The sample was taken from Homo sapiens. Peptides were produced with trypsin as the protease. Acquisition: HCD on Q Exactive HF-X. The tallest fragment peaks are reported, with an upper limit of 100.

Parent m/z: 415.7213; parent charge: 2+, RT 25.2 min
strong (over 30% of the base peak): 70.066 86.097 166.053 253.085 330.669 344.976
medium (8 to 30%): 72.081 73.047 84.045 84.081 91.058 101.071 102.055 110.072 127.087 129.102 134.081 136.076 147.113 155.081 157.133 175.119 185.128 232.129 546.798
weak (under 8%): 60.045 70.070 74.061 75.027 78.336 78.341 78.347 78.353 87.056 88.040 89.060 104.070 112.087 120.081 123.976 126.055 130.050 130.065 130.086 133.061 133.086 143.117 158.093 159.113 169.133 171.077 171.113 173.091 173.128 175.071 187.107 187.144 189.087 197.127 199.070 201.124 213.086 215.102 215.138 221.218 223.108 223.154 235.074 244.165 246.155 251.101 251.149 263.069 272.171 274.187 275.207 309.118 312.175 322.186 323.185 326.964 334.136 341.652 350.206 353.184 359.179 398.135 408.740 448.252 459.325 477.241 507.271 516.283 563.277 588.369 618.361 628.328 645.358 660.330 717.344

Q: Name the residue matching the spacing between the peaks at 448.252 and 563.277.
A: It works out to 115.025, which fits aspartate (D) (residue mass 115.027).

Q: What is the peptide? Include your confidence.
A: LGPDSSVR
Estimated confidence: secure, 99%
Also possible: -

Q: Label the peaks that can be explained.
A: 60.045: imm. S; 70.066: imm. P; 72.081: imm. V; 86.097: imm. L/I; 88.040: imm. D; 112.087: imm. R-NH3; 143.117: a2+; 158.093: y1-NH3+; 171.113: b2+; 175.119: y1+; 274.187: y2+; 330.669: y6++; 359.179: y7++; 448.252: y4+; 563.277: y5+; 660.330: y6+

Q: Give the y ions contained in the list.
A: y1, y2, y4, y5, y6 and y7.

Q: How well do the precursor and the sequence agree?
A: m/z (calc) = 415.7220; error = -1.6 ppm.

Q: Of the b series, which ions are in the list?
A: b2.

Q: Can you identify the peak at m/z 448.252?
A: m/z: 448.252 | Ion: y4+ | Description: the last 4 residues (SSVR), charge 1+